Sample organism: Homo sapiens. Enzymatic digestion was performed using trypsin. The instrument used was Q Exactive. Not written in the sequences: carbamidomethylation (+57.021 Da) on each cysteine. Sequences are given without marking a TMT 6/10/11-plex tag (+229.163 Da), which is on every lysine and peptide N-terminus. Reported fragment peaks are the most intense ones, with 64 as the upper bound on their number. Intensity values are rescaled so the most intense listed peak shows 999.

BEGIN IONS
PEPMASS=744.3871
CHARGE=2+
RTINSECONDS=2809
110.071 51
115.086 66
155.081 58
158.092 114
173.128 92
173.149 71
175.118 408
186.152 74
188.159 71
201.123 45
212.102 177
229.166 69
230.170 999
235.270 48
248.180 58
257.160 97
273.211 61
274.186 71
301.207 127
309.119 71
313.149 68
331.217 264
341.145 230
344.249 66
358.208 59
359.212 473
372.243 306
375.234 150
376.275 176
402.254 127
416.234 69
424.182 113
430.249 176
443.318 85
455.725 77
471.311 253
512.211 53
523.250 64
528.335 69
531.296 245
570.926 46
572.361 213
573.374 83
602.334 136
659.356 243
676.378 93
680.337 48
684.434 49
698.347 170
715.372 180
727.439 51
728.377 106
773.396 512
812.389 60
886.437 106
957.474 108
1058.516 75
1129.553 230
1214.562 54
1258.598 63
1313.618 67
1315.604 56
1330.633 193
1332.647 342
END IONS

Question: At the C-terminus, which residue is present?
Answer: R (arginine).

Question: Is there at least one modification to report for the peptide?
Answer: Yes. Present: deamidation on Q10.

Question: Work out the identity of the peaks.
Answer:
  155.081 internal PG
  158.092 y1-NH3
  173.128 internal TV-CO
  175.118 y1
  201.123 internal TV
  212.102 internal NP
  230.170 intact tag
  257.160 y2-NH3
  274.186 y2
  331.217 a1
  341.145 internal PGGQ[Deamidated]
  358.208 y3-NH3
  359.212 b1
  375.234 y3
  402.254 a2
  430.249 b2
  531.296 b3
  602.334 b4
  659.356 b5
  698.347 y7-NH3
  715.372 y7
  773.396 b6
  812.389 y8-NH3
  886.437 y9
  957.474 y10
  1058.516 y11
  1129.553 y12

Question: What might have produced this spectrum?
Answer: EATAGNPGGQ[Deamidated]TVR, 95%

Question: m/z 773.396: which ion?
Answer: You are looking at b6 at m/z 773.396, which corresponds to the first 6 residues (EATAGN), charge 1+.

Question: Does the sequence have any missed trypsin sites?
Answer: No.